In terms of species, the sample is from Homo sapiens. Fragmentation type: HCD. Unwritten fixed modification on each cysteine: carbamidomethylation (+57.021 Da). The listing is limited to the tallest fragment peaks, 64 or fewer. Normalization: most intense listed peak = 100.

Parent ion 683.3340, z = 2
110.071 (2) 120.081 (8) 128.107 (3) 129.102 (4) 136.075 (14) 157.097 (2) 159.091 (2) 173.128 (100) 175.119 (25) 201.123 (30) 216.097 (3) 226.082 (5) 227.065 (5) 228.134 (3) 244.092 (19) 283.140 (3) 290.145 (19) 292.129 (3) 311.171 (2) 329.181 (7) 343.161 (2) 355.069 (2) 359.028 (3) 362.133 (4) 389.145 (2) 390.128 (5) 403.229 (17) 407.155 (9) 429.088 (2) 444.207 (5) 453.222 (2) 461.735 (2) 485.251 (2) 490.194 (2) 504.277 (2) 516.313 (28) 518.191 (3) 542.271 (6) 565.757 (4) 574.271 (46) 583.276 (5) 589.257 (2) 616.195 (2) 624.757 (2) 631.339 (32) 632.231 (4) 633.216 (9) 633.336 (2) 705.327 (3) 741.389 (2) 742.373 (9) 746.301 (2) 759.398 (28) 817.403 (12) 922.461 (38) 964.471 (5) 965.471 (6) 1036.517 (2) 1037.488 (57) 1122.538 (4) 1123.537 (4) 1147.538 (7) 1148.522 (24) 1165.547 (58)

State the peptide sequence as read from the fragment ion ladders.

The neutral mass calculated from the precursor m/z 683.3340 and charge 2+ is 1364.653 Da.

Beginning at water plus a proton (19.018), read the y ions from the C-terminus:
y1 175.119: +156.101 = R
y2 290.145: +115.026 = D
y3 403.229: +113.084 = L/I
y4 516.313: +113.084 = L/I
y5 631.339: +115.026 = D
y6 759.398: +128.059 = Q
y7 922.461: +163.063 = Y
y8 1037.488: +115.027 = D
y9 1165.547: +128.059 = Q
Gap from the last y ion to MH+: 200.11 = possibly L/I + S, or T + V (order not shown)

b ladder, read from the N-terminal end, beginning with a proton (1.007):
b2 201.123: +200.116 = possibly L/I + S, or T + V (order not shown)
b3 329.181: +128.058 = Q
b4 444.207: +115.026 = D

Combined: <200.116>QDYQDLLDR. These steps give only the mass of each gap. Each L may be isoleucine.

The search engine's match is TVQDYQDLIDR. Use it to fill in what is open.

200.116 Da is TV, whose residues add up to 200.116.
Total: 1364.657 Da calculated, 1364.653 Da from the precursor.

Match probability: 99%
Fragment ions:
m/z 136.08: Imm-Y
m/z 173.13: a2
m/z 175.12: y1
m/z 201.12: b2
m/z 216.10: internal QD-CO
m/z 228.13: internal VQ
m/z 244.09: internal QD
m/z 290.15: y2
m/z 292.13: internal YQ
m/z 311.17: b3-H2O
m/z 329.18: b3
m/z 343.16: internal VQD
m/z 403.23: y3
m/z 407.16: internal QDY
m/z 444.21: b4
m/z 453.22: y7-NH3++
m/z 461.74: y7++
m/z 516.31: y4
m/z 574.27: y9-H2O++
m/z 583.28: y9++
m/z 589.26: b5-H2O
m/z 631.34: y5
m/z 741.39: y6-H2O
m/z 742.37: y6-NH3
m/z 759.40: y6
m/z 922.46: y7
m/z 1037.49: y8
m/z 1147.54: y9-H2O
m/z 1148.52: y9-NH3
m/z 1165.55: y9